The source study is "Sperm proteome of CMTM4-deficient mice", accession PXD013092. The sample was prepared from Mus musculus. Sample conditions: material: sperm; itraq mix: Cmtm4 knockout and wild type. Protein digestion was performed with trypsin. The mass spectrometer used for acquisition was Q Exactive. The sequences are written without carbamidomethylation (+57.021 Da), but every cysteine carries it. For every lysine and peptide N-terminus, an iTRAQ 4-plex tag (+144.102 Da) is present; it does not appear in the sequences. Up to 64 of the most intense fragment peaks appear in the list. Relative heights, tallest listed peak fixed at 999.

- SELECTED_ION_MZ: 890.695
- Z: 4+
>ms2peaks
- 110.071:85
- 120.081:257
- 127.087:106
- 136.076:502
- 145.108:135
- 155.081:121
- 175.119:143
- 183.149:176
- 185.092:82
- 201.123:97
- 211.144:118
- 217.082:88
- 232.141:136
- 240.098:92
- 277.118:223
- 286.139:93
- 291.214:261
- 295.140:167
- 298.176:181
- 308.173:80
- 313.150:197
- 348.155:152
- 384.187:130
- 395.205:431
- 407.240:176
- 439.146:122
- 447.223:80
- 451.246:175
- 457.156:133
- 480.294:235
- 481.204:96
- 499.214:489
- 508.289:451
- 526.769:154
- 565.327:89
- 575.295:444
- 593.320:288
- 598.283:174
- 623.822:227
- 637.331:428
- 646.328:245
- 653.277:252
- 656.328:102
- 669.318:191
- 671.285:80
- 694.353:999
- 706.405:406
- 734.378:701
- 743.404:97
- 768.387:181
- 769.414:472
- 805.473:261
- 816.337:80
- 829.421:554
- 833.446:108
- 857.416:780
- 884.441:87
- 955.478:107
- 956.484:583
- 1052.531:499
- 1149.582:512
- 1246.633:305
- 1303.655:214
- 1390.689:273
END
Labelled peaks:
175.119 y1+ +R
656.328 y5+
769.414 y6+ +L
884.441 y7+ +D
955.478 y8+ +A
1052.531 y9+ +P
526.769 y9++
1149.582 y10+ +P
575.295 y10++
1246.633 y11+ +P
623.822 y11++
1303.655 y12+ +G
1390.689 y13+ +S
232.141 b1+ +S
395.205 b2+ +Y
508.289 b3+ +I
637.331 b4+ +E
694.353 b5+ +G
857.416 b6+ +Y
956.484 b7+ +V
480.294 a3+
829.421 a6+
127.087 internal GP-CO
155.081 internal GP
185.092 internal PS
277.118 internal FE
286.139 internal ADV
295.140 internal PSQ-H2O
313.150 internal PSQ
348.155 internal FEA
384.187 internal PSQA
447.223 internal YVPS
499.214 internal PSQAD
598.283 internal PSQADV
110.071 imm. H
120.081 imm. F
136.076 imm. Y
145.108 intact tag
First choice: SYIEGYVPSQADVAVFEAVSGPPPADLCHALR
Reliability: 0.99
Calculated monoisotopic mass: 3558.7575 Da; Cleavages seen: 17 of 31; From protein: Elongation factor 1-beta (Eef1b, O70251); Position in protein: 23-54; Precursor neutral mass: 3558.751 Da; Order not fixed by the main ion series: P8-V19, C28-L31